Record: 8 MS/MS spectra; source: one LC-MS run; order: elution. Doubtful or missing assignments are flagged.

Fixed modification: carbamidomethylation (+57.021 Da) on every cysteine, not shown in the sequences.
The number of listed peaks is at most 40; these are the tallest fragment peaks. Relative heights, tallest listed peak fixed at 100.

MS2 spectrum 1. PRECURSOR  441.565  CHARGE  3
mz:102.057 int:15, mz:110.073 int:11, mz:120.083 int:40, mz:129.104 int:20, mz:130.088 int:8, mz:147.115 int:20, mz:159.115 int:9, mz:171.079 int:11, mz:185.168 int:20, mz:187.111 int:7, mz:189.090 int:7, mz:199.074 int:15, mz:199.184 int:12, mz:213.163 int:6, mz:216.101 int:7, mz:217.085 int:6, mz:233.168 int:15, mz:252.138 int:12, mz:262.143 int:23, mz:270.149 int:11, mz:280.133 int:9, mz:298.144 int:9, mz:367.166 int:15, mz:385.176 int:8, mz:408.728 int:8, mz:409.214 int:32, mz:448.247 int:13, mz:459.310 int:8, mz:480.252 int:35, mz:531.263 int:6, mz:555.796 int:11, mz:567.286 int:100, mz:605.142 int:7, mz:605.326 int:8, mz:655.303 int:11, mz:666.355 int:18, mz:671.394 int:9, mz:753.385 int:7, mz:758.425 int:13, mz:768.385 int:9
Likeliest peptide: FLM[Oxidation]ENPDVGRK at M+1 (50%)
Peak identities:
120.083 F immonium
147.115 y1
233.168 a2
768.385 y7-NH3
671.394 y6
130.088 y1-NH3
459.310 y4
531.263 y9 2+

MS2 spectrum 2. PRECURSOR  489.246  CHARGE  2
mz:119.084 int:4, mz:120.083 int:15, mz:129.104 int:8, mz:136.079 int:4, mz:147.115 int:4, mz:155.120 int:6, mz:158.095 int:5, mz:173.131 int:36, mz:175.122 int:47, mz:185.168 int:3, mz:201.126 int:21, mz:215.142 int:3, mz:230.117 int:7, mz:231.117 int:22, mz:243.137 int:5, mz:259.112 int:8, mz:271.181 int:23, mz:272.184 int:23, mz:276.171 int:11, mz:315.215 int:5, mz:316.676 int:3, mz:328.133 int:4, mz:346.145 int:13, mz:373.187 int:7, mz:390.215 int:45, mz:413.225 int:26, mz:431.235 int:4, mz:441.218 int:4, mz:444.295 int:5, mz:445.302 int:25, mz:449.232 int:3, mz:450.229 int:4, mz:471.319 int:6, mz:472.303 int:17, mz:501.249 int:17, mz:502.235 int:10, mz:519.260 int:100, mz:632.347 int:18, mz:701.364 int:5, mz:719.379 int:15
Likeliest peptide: [Glu->pyro-Glu]-EFSLENTR (75%)
Peak identities:
519.260 y4
175.122 y1
390.215 y3
173.131 int(SL-CO)
231.117 a2
201.126 int(SL)
632.347 y5
501.249 y4-H2O
120.083 F immonium
719.379 y6
346.145 b3
276.171 y2
502.235 y4-NH3
259.112 b2
373.187 y3-NH3
701.364 y6-H2O
158.095 y1-NH3
243.137 int(LE)
328.133 b3-H2O
441.218 b4-H2O
215.142 int(LE-CO)
316.676 y5 2+

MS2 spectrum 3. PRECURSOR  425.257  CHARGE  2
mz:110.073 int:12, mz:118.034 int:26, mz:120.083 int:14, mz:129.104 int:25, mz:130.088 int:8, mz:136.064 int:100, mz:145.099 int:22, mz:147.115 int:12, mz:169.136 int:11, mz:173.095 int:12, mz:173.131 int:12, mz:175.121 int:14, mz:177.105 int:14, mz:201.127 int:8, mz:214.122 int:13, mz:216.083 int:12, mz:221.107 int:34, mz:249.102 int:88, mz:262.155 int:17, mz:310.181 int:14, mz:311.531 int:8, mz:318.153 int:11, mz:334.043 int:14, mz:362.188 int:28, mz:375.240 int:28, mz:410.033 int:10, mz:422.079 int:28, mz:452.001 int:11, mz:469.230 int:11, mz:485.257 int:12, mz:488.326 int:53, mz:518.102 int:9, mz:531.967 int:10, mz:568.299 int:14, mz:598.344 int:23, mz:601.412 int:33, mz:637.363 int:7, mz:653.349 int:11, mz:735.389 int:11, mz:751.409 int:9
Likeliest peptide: [Glu->pyro-Glu]-EHILLSR (75%)
Peak identities:
249.102 b2
488.326 y4
221.107 a2
601.412 y5
375.240 y3
362.188 b3
262.155 y2
175.121 y1
110.073 H immonium

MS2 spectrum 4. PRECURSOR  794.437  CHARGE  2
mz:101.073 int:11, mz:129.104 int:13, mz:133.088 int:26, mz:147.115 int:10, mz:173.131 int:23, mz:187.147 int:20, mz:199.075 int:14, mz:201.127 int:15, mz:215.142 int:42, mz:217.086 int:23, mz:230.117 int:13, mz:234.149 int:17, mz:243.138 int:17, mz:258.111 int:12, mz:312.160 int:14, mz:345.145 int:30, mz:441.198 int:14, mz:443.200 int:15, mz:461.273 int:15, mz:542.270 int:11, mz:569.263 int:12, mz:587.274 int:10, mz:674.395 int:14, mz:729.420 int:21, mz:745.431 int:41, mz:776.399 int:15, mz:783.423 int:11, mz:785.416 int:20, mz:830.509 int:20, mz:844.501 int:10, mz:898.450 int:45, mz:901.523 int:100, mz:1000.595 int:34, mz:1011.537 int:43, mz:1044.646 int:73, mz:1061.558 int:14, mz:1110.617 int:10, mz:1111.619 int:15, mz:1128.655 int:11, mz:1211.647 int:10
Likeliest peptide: ELSEQVGVANVNLSK at M+1 (99%)
Peak identities:
901.523 y9
215.142 a2
745.431 y7
1000.595 y10
345.145 int(SEQ)
173.131 int(LS-CO)
217.086 int(SE)
729.420 y14 2+
785.416 prec-NH3 2+
234.149 y2
243.138 b2
1111.619 y11-NH3
201.127 int(LS)
312.160 b3-H2O
199.075 int(SE-H2O)
674.395 y6
230.117 int(EQ-CO)
129.104 y1-H2O
569.263 b5-H2O
258.111 int(EQ)
101.073 Q immonium
1128.655 y11
147.115 y1
844.501 y8
587.274 b5

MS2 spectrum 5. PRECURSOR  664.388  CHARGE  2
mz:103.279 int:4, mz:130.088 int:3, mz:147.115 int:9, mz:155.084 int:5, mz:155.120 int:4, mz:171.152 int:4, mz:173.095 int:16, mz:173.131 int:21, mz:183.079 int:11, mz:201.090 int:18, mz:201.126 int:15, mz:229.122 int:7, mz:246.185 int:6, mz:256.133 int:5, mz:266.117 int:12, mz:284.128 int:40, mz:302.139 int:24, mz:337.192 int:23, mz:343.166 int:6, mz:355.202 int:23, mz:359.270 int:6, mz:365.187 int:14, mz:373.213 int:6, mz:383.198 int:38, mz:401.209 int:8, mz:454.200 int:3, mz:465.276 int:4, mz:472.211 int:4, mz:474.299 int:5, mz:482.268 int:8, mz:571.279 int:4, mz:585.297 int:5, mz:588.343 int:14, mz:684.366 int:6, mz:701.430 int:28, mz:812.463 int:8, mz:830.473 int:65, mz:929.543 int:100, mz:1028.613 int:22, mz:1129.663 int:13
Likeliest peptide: no reliable match

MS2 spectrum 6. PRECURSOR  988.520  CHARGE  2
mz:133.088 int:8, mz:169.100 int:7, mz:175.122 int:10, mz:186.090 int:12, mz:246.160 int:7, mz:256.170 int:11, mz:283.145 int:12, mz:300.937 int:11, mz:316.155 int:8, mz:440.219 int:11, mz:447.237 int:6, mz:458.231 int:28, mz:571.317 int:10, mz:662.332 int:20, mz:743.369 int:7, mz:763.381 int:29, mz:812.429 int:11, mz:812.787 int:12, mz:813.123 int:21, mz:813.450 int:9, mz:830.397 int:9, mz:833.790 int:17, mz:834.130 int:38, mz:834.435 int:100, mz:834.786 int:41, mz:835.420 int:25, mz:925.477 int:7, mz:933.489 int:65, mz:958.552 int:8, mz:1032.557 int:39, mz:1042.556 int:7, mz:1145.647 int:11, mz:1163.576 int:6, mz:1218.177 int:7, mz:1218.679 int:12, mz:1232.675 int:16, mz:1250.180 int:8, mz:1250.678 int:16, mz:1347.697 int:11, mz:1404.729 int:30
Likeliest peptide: AAISDLGDSLVVATSQNSAR at M+1 (99%)
Peak identities:
933.489 y9
1032.557 y10
1404.729 y14
763.381 y7
458.231 b5
662.332 y6
1232.675 y12
1145.647 y11
256.170 b3
1347.697 y13
440.219 b5-H2O
175.122 y1
571.317 b6
830.397 b9
316.155 int(ISD)
246.160 y2
925.477 b10-H2O
1042.556 b11
743.369 b8
447.237 y4

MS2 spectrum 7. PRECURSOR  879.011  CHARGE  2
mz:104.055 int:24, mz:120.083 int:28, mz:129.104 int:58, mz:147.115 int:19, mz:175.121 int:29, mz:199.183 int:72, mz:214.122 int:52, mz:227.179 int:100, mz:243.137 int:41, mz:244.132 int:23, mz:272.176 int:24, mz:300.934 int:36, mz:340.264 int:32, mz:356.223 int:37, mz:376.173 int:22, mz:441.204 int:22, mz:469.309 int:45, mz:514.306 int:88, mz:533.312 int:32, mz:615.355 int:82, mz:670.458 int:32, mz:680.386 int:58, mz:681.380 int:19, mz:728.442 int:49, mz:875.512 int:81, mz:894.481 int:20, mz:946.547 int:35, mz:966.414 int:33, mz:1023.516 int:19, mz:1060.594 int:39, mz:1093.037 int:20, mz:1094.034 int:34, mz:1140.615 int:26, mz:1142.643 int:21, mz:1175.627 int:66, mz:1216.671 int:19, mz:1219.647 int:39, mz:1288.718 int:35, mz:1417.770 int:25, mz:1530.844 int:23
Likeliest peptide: IILELN[Deamidated]NAFITPIER (98%)
Peak identities:
227.179 b2
514.306 y4
615.355 y5
875.512 y7
199.183 a2
1175.627 y10
728.442 y6
469.309 b4
243.137 int(LE)
1060.594 y9
356.223 int(ILE)
1288.718 y11
946.547 y8
340.264 b3
175.121 y1
120.083 F immonium
1530.844 y13

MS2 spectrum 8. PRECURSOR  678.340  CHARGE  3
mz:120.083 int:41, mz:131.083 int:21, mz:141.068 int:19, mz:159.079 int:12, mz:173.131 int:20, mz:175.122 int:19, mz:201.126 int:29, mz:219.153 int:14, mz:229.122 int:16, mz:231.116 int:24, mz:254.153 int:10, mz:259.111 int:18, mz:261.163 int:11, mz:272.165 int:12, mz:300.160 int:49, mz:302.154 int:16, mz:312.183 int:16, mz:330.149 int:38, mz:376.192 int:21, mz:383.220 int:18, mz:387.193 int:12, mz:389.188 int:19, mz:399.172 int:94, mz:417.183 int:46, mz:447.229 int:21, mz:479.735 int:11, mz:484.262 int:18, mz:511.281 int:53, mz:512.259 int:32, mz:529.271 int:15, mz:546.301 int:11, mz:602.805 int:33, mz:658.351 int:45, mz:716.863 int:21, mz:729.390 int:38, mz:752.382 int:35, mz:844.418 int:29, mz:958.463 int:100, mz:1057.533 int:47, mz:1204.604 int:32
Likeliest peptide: [Glu->pyro-Glu]-EFASLADIFVNDAFGAAHR (75%)
Peak identities:
958.463 y9
399.172 b4-H2O
511.281 y5
300.160 int(LAD)
1057.533 y10
417.183 b4
658.351 y6
120.083 F immonium
729.390 y7
330.149 b3
752.382 y14 2+
602.805 y11 2+
1204.604 y11
512.259 b5-H2O
201.126 int(SL)
844.418 y8
231.116 a2
447.229 int(ADIF)
376.192 int(DIF)
131.083 int(AS-CO)
716.863 y13 2+
173.131 int(SL-CO)
141.068 int(AS-H2O)
175.122 y1
389.188 a4
259.111 b2
383.220 y3
229.122 int(DI)
302.154 a3
312.183 y2
529.271 y10 2+
387.193 int(SLAD)
159.079 int(AS)
272.165 int(ASL)
261.163 int(IF)
479.735 y9 2+
254.153 int(ASL-H2O)

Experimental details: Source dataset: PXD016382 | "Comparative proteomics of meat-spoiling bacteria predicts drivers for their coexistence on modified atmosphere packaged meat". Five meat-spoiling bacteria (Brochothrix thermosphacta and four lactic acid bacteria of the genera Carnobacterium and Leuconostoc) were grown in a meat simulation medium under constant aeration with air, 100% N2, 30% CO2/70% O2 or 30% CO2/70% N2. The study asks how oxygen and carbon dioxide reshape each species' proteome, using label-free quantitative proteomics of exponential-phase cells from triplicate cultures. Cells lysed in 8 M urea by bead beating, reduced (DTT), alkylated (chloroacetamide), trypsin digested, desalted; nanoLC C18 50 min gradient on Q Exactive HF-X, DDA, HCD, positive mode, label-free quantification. Sample conditions: material: bacterial cells; medium: meat simulation medium; time: exponential growth phase. The digestion used trypsin. Instrument = Q Exactive HF-X; fragmentation = HCD.